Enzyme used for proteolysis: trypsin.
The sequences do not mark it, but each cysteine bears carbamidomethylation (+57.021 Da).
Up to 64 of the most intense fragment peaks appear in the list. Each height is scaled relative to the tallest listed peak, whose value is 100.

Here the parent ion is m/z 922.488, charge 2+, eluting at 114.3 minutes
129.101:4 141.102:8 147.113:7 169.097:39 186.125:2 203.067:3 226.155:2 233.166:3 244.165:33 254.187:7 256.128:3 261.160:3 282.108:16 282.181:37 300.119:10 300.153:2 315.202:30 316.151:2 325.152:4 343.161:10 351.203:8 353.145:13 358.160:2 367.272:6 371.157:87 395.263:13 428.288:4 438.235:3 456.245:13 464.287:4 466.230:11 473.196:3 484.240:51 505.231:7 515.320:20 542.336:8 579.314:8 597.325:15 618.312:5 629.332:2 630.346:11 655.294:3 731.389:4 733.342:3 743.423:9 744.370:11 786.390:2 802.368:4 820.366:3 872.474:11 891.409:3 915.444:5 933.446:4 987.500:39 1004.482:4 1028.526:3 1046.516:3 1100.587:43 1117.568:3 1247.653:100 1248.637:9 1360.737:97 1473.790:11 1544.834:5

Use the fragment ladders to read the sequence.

The precursor's neutral mass is 1842.961 Da, given m/z 922.488 and charge 2+.

Take water plus a proton (19.018) as the start and read the y series from the C-terminus:
y1 147.113: +128.095 = K
y2 244.165: +97.052 = P
y3 315.202: +71.037 = A
y4 428.288: +113.086 = L/I
y5 515.320: +87.032 = S
y6 630.346: +115.026 = D
y7 743.423: +113.077 = L/I
y8 872.474: +129.051 = E
y9 987.500: +115.026 = D
y10 1100.587: +113.087 = L/I
y11 1247.653: +147.066 = F
y12 1360.737: +113.084 = L/I
Mass difference, last y ion to MH+: 483.23 = an open gap

Reading from the N-terminal end, the b series starts at a proton (1.007):
b2 203.067: +202.060 = possibly A + M, or D + S (order not shown)
b3 300.119: +97.052 = P
b4 371.157: +71.038 = A
b5 484.240: +113.083 = L/I
b6 597.325: +113.085 = L/I

Putting the steps together: (202.060 Da)PALLFLDELDSLAPK. This is not a full sequence. L is written for L/I.

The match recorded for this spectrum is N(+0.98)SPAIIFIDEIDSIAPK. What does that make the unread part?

202.060: N(+0.98)S, 202.059 by calculation
Total: 1842.961 Da calculated, 1842.961 Da from the precursor.

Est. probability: 0.99
Peaks accounted for: 147.113: y1 +K, 244.165: y2 +P, 315.202: y3 +A, 428.288: y4 +I, 515.320: y5 +S, 630.346: y6 +D, 743.423: y7 +I, 872.474: y8 +E, 987.500: y9 +D, 1100.587: y10 +I, 1247.653: y11 +F, 1360.737: y12 +I, 203.067: b2 +N(+0.98)S, 300.119: b3 +P, 371.157: b4 +A, 484.240: b5 +I, 597.325: b6 +I, 129.101: y1-18, 226.155: y2-18, 282.108: b3-18, 353.145: b4-18, 466.230: b5-18, 579.314: b6-18, 343.161: a4, 456.245: a5, 141.102: int PA-28, 169.097: int PA, 233.166: int IF-28, 256.128: int SPA, 261.160: int IF, 282.181: int PAI, 316.151: int IDS, 358.160: int IDE, 395.263: int PAII, 505.231: int FIDE, 542.336: int PAIIF